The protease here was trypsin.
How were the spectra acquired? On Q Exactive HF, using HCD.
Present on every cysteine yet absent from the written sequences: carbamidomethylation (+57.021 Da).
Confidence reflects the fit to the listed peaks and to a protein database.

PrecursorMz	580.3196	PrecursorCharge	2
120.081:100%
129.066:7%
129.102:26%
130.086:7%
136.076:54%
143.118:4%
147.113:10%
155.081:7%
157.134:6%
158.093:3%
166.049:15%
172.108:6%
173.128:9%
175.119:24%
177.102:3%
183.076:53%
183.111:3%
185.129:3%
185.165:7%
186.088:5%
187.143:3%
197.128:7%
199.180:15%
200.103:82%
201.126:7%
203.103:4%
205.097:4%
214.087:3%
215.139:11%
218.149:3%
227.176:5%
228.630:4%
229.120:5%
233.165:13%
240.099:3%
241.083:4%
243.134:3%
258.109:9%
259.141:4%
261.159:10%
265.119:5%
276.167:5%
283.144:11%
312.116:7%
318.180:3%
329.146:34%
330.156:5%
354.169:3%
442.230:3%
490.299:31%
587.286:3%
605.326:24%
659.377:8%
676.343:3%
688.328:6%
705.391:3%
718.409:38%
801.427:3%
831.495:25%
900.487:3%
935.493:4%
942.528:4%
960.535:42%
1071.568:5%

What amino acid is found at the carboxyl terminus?
It is arginine (R).

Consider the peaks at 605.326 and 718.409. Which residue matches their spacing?
The observed gap, 113.083, agrees with the residue mass of leucine or isoleucine (L/I), 113.084.

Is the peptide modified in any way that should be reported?
No, there is none to report.

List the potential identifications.
AQEIIDTLTR 99%

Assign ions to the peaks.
{"158.09": "y1-NH3", "172.11": "a2", "175.12": "y1", "183.08": "b2-NH3", "187.14": "internal TL-CO", "197.13": "internal TL-H2O", "199.18": "internal II-CO", "200.10": "b2", "215.14": "internal TL", "227.18": "internal II", "229.12": "internal ID", "240.10": "internal QE-H2O", "243.13": "internal EI", "258.11": "internal QE", "259.14": "y2-NH3", "276.17": "y2", "312.12": "b3-NH3", "329.15": "b3", "442.23": "b4", "490.30": "y4", "605.33": "y5", "718.41": "y6", "831.50": "y7", "942.53": "y8-H2O", "960.54": "y8", "1071.57": "y9-NH3"}